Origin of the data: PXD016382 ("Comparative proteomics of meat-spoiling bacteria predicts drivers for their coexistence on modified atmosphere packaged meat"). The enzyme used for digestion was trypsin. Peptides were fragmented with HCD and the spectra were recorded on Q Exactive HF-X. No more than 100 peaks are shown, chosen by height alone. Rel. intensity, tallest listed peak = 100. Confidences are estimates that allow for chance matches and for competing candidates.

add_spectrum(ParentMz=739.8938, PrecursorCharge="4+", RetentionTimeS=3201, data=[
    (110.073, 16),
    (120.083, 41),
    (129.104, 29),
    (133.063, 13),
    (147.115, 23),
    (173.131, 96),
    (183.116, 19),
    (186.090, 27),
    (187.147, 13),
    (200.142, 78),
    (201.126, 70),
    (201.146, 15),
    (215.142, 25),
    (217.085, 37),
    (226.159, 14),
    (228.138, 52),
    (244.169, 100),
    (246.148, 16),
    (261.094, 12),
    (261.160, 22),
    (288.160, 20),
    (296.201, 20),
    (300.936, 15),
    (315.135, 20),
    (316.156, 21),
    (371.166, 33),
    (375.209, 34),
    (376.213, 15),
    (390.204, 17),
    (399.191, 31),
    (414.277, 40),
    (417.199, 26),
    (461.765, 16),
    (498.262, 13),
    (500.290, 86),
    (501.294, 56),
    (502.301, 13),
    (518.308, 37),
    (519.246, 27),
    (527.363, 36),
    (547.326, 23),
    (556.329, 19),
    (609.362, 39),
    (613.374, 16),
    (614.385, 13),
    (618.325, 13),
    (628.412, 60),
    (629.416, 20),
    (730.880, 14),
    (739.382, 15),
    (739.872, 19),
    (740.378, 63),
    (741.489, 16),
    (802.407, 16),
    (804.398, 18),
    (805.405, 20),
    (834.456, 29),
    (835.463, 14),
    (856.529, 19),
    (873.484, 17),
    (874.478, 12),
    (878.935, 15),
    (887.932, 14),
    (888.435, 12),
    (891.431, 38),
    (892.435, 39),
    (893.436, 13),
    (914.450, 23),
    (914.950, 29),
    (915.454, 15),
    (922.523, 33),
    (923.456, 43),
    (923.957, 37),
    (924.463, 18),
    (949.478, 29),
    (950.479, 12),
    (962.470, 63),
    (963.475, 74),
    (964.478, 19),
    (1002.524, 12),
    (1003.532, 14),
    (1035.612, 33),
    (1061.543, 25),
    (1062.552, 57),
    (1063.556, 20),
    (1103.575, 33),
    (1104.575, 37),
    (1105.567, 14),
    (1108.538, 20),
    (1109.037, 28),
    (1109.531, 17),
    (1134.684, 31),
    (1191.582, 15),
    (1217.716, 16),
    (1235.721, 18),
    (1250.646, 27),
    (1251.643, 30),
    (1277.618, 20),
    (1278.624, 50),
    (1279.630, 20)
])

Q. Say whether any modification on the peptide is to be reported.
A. None.

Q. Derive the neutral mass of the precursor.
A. In daltons, 2955.546, from (m/z − 1.00728) × 4.

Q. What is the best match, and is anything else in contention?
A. ANELNKEQFDALHYTAPGTDLTIGLPK, 99%

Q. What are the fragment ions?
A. immonium H 110.073, immonium F 120.083, y1-H2O 129.104, y1 147.115, b2 186.090, y2-H2O 226.159, y2 244.169, b3 315.135, y4 414.277, y5 527.363, y11-H2O++ 547.326, y11++ 556.329, y6 628.412, y6 isotope 629.416, y8 856.529, b15-H2O++ 878.935, b15++ 887.932, b15++ isotope 888.435, b16-H2O++ 914.450, b16-NH3++ 914.950, b16-NH3++ isotope 915.454, b16++ 923.456, b16++ isotope 923.957, b16++ 2nd isotope 924.463, b17-NH3++ 963.475, b20++ 1108.538, b20++ isotope 1109.037, b20++ 2nd isotope 1109.531
Another precursor seems to contribute: SLSEVASWVEENK (2+, m/z 739.37): b2 201.126, y2 261.160, b3 288.160, y3 390.204, y4 519.246, y6 804.398, y7 891.431, y8 962.470, y9 1061.543, y11 1277.618